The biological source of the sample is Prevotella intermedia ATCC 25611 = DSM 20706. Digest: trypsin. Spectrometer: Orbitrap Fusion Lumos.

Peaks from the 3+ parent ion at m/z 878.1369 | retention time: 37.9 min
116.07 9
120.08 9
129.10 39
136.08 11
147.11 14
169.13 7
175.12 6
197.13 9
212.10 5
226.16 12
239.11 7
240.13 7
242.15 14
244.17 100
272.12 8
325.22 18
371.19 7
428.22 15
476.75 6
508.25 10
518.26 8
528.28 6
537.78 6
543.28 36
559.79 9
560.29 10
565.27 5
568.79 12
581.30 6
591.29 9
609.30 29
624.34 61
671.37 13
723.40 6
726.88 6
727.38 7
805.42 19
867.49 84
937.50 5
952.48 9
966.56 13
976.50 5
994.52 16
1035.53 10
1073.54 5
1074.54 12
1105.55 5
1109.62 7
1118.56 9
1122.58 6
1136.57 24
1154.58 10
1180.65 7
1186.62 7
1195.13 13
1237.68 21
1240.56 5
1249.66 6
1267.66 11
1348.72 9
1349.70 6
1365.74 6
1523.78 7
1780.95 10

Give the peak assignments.
y1 +K 147.11, y2 +P 244.17, y5 +PSD 543.28, y6 +K 671.37, y8 +PV 867.49, y9 +V 966.56, y10 +E(+14.02) 1109.62, y11 +A 1180.65, y12 +G 1237.68, y13 +Q 1365.74, b2 +LQ 242.15, b3 +E 371.19, b4 +H 508.25, b5 +T 609.30, b7 +PV 805.42, b8 +F 952.48, b8^2 476.75, b10 +TT 1154.58, b11 +I 1267.66, b13^2 +QG 726.88, b14 +A 1523.78, b22^2 1195.13, y1-H2O 129.10, y2-H2O 226.16, y4-H2O 428.22, y13-NH3 1348.72, b5-H2O 591.29, b9-H2O 1035.53, b9-H2O^2 518.26, b10-H2O 1136.57, b10-H2O^2 568.79, b11-H2O 1249.66, b22-NH3^2 1186.62, a5 581.30, internal-PV-CO 169.13, internal-PV 197.13, internal-HT 239.11, internal-GAE(+14.02) 272.12, internal-PVK 325.22, internal-PVKPSD 624.34, immonium F 120.08, b13^2 M+1 727.38

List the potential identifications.
1. LQEHTPVFTTIQGAE(+14.02)VPVKPSDPK - very likely

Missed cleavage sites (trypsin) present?
Missed cleavages: none.

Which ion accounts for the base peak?
m/z 244.17 is identified as y2, representing the last 2 residues (PK), charge 1+.